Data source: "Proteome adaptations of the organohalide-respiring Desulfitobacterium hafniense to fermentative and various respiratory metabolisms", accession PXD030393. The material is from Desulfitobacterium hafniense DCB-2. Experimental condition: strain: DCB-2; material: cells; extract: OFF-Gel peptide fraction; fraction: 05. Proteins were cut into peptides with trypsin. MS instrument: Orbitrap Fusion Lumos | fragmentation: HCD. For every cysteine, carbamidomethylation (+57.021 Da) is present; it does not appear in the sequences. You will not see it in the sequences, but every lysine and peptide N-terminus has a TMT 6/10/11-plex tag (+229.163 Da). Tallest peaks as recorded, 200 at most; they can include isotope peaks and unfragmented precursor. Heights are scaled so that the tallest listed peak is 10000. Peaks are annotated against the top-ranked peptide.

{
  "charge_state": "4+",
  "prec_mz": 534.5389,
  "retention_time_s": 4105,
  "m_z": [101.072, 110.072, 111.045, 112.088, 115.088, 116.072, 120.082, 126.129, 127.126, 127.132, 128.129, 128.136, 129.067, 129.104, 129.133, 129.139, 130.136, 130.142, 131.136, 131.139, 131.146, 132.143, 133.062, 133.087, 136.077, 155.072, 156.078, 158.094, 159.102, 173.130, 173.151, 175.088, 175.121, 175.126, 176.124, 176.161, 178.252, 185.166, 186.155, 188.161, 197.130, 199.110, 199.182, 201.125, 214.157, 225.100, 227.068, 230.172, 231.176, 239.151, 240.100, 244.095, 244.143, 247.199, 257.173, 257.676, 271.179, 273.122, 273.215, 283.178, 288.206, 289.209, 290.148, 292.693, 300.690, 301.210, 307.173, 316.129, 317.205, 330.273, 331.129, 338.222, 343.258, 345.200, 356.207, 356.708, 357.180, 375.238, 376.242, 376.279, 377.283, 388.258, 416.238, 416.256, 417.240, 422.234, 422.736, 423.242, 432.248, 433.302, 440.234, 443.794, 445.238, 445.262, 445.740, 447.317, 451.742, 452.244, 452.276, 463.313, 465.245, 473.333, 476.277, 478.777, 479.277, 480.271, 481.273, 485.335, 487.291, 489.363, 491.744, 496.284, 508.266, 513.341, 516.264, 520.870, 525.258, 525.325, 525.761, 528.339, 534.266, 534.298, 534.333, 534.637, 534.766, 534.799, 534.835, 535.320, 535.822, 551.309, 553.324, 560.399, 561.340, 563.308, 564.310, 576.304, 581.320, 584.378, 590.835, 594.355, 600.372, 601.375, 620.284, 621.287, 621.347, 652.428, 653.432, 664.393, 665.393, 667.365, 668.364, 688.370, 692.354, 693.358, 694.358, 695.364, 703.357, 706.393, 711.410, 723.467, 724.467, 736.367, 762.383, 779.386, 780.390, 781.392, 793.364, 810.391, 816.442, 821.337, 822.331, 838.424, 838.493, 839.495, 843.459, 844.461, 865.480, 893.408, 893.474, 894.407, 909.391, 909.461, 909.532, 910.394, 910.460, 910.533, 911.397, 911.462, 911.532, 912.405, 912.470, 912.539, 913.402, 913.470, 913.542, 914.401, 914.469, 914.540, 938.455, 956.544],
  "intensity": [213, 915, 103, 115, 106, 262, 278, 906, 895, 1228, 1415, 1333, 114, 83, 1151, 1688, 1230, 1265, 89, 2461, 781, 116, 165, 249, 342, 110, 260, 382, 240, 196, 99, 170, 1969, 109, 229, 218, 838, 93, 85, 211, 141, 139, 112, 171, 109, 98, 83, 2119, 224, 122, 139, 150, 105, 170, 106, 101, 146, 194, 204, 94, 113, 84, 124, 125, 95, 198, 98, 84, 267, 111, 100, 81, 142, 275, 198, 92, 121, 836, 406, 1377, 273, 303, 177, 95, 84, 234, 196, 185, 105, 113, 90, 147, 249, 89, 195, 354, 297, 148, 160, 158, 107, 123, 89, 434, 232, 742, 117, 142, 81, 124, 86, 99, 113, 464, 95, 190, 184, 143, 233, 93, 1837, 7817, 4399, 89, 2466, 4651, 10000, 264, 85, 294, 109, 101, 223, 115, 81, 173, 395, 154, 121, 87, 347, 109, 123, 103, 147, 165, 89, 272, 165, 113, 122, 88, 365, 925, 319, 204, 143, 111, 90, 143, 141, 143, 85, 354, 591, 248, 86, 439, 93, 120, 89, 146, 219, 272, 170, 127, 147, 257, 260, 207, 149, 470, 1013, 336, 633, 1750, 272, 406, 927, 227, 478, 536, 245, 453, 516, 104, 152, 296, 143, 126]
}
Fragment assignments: 376.279: y1 +K; 513.341: y2 +H; 257.173: y2^2; 600.372: y3 +S; 300.690: y3^2; 843.459: y5 +DQ; 422.234: y5^2; 956.544: y6 +L; 478.777: y6^2; 317.205: b1 +S; 480.271: b2 +Y; 581.320: b3 +T; 810.391: b5 +ND; 938.455: b6 +Q; 711.410: y4-NH3; 356.207: y4-NH3^2; 590.835: y8-NH3^2; 563.308: b3-H2O; 793.364: b5-NH3; 452.276: a2; 553.324: a3; 910.460: a6; 331.129: internal TND; 357.180: internal LDQ; 101.072: imm(Q); 110.072: imm(H); 136.077: imm(Y); 230.172: tag ion; 126.129: reporter; 127.126: reporter; 127.132: reporter; 128.129: reporter; 128.136: reporter; 129.133: reporter; 129.139: reporter; 130.136: reporter; 130.142: reporter; 131.136: reporter; 131.139: reporter; 131.146: reporter; 132.143: reporter+i; 231.176: tag ion+i; 356.708: y4-NH3^2+i; 377.283: y1+i; 422.736: y5^2+i; 423.242: y5^2+2i; 479.277: y6^2+i; 481.273: b2+i; 564.310: b3-H2O+i; 601.375: y3+i; 844.461: y5+i; 911.462: a6+i
First choice: SYTNDQQILDQSHK (confidence 99%)
Modified residues: only the fixed ones | Molecular formula: C86[13C]8H149N23[15N]2O31 | Calculated mass: 2134.1060 Da | Explained intensity: 30% | Backbone bonds with an ion: 10 of 13 | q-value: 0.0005 | Source protein: Glyceraldehyde-3-phosphate dehydrogenase (Dhaf_2781, B8FX86) | Species: Desulfitobacterium hafniense | Cleavage: one end was not made by the enzyme